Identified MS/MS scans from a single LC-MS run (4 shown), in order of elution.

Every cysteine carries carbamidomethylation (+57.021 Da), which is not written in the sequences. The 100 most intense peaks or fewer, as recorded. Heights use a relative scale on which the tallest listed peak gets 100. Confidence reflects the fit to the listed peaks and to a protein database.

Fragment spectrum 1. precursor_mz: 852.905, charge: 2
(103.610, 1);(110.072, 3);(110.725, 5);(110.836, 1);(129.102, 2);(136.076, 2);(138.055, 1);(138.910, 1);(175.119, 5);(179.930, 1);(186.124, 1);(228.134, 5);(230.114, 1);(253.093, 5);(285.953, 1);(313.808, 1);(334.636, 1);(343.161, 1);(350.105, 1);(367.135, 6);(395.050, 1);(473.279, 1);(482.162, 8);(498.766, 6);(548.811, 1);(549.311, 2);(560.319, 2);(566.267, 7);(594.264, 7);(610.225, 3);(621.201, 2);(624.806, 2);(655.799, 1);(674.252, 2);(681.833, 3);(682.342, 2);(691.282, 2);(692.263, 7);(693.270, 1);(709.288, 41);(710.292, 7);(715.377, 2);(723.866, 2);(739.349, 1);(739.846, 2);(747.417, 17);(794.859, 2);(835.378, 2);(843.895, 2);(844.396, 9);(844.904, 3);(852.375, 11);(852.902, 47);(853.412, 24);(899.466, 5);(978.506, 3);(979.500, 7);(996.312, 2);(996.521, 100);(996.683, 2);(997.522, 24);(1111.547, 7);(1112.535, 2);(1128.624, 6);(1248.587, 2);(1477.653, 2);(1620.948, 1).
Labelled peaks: imm. H (110.07), y1 (175.12), b2 (228.13), internal-HD (253.09), b3 (343.16), internal-DNH (367.14), y4 (473.28), internal-DNHD (482.16), y9²⁺ (498.77), y5 (560.32), a5 (566.27), b5 (594.26), y11²⁺ (624.81), y12²⁺ (681.83), b6-H2O (691.28), b6-NH3 (692.26), b6-NH3+i (693.27), b6 (709.29), b6+i (710.29), y13²⁺ (739.35), y13²⁺+i (739.85), y14-NH3²⁺ (794.86), precursor-H2O²⁺ (843.90), precursor-NH3²⁺ (844.40), precursor-NH3²⁺+i (844.90), precursor²⁺ (852.90), y8 (899.47), y9-H2O (978.51), y9-NH3 (979.50), y9 (996.52), y9+i (997.52), y10 (1111.55), y11 (1248.59), y13 (1477.65)
Proposed sequence: VQDNHDPPNQSGLQR
Estimated confidence: almost certain
Bond coverage: 9 of 14; Precursor neutral mass: 1703.795 Da

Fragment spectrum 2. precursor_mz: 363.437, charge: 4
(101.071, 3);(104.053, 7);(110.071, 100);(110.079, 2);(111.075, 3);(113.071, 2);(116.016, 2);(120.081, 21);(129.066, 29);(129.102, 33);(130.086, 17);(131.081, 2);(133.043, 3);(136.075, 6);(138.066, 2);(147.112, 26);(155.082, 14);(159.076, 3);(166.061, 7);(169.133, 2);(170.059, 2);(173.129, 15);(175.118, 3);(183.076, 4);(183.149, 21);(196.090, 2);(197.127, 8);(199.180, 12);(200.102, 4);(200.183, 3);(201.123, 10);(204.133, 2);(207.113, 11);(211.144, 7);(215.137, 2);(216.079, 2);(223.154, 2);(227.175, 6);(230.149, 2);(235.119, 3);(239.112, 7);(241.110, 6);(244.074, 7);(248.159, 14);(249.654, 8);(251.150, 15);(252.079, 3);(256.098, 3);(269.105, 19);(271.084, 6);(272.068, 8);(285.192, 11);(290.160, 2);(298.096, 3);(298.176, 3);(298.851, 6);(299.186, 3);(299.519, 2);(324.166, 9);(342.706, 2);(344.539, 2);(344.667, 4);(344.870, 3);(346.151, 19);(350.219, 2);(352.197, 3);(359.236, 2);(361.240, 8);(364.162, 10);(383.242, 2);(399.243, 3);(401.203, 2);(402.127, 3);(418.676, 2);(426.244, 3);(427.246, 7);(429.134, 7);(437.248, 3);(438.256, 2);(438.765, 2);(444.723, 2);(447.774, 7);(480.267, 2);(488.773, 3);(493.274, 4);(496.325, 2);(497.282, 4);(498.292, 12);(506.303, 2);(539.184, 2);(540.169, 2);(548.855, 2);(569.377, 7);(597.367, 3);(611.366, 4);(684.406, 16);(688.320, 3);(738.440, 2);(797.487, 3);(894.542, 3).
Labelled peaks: a1 (101.07), imm. M (104.05), imm. H (110.07), imm. H+i (111.08), y1-H2O (129.10), y1-NH3 (130.09), imm. C(cam) (133.04), y1 (147.11), y2-H2O (230.15), y2 (248.16), y4²⁺ (249.65), b2-H2O (271.08), b2-NH3 (272.07), internal-PLS (298.18), y8³⁺ (298.85), y8³⁺+i (299.19), y8³⁺+2i (299.52), internal-SVH (324.17), y6²⁺ (342.71), y9³⁺ (344.54), internal-VHL (350.22), internal-HLT (352.20), y3 (361.24), y7²⁺ (399.24), b3-H2O (402.13), b7-H2O²⁺ (418.68), internal-CMH (429.13), internal-LSVH (437.25), y8-H2O²⁺ (438.77), y8²⁺ (447.77), y4 (498.29), b4-H2O (539.18), b4-NH3 (540.17), y5 (597.37), y6 (684.41), y7 (797.49), y8 (894.54)
Proposed sequence: QCMHPLSVHLTK
Estimated confidence: almost certain
Bond coverage: 9 of 11; Precursor neutral mass: 1449.719 Da

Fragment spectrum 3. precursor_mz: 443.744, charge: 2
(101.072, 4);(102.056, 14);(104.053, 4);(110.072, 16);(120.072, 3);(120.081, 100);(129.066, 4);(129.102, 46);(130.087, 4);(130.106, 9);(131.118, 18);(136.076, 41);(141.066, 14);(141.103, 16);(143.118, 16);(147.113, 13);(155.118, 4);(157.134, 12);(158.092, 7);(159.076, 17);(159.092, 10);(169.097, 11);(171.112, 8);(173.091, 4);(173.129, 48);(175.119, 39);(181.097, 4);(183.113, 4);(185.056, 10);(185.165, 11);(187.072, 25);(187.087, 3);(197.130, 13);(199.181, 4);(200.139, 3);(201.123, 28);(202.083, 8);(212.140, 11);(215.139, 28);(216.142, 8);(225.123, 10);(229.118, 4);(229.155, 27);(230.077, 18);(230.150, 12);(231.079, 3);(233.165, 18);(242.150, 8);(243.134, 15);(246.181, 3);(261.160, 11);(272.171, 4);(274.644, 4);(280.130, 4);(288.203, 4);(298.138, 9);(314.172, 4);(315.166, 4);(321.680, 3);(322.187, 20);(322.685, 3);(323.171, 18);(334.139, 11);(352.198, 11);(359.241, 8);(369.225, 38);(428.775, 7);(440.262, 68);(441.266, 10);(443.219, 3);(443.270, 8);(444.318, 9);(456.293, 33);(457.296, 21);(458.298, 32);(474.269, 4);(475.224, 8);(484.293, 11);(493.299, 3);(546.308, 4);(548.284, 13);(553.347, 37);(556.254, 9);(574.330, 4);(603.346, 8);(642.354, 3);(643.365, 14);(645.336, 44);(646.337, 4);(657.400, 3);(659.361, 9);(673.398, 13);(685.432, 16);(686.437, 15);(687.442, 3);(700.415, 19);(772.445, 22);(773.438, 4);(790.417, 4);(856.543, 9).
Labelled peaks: imm. E (102.06), imm. F (120.08), y1-NH3 (158.09), a2 (159.08), y1 (175.12), b2 (187.07), y2 (272.17), b3 (334.14), y3-NH3 (352.20), y3 (369.23), y4 (440.26), y4+i (441.27), y5 (553.35), y6 (700.42)
Proposed sequence: GEFLAPPR
Estimated confidence: almost certain
Bond coverage: 6 of 7; Precursor neutral mass: 885.473 Da

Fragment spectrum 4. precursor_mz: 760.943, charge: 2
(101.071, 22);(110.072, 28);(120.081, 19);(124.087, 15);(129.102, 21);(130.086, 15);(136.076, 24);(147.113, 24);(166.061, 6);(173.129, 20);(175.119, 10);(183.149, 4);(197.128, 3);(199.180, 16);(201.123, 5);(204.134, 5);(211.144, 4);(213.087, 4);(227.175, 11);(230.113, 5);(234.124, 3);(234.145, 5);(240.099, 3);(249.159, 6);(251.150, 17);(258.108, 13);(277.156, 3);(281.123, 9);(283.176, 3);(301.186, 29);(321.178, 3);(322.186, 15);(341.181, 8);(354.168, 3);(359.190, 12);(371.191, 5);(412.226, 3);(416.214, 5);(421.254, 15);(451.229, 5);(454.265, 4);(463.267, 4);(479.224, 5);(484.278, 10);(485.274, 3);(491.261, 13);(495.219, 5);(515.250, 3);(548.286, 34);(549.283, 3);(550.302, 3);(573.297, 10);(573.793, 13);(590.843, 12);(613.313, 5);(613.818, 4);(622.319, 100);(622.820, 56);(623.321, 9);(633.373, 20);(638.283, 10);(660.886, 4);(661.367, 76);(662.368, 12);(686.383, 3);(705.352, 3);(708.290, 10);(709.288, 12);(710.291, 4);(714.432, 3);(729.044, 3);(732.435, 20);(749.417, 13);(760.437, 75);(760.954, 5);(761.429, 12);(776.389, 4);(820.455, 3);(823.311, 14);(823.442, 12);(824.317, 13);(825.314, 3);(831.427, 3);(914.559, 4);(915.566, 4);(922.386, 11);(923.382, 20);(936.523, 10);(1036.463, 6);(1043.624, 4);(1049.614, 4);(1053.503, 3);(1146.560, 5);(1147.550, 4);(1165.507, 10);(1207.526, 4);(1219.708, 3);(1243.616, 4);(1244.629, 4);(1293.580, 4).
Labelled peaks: imm. Q (101.07), imm. H (110.07), y1-H2O (129.10), y1-NH3 (130.09), y1 (147.11), a2 (173.13), b2 (201.12), y2 (204.13), y3-H2O (283.18), y3 (301.19), b4-H2O (341.18), b4 (359.19), y8²⁺ (412.23), internal-IHIG (421.25), b5-H2O (454.27), y6 (573.30), y13²⁺ (660.89), y7 (686.38), y8 (823.44), y9 (936.52), y10 (1049.61), y12 (1219.71)
Proposed sequence: SLTGILIHIGSQPGK
Estimated confidence: almost certain
Bond coverage: 11 of 14; Precursor neutral mass: 1519.871 Da

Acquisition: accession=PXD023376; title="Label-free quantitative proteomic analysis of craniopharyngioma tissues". The origin of the sample is Homo sapiens. Experimental condition: material: tumor tissue; clinical group: adamantinomatous craniopharyngioma. Protease for the digest: trypsin. Fragmentation was carried out by HCD, with Q Exactive Plus as the instrument.